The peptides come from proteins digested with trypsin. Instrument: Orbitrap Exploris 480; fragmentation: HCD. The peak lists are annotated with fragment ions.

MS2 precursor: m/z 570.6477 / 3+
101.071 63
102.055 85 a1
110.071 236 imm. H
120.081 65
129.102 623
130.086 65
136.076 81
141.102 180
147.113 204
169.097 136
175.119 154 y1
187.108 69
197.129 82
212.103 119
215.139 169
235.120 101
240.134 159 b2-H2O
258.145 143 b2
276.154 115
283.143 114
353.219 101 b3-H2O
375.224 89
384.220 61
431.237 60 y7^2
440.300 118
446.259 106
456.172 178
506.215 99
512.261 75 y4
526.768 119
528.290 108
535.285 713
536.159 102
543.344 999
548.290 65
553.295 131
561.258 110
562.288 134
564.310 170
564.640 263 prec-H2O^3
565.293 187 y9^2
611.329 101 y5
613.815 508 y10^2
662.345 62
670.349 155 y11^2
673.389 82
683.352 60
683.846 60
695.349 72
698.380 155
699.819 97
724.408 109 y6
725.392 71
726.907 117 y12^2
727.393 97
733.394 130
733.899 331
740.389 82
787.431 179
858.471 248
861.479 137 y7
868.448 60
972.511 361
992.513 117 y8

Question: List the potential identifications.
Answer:
1) EKILPHMHLVEHAR	99%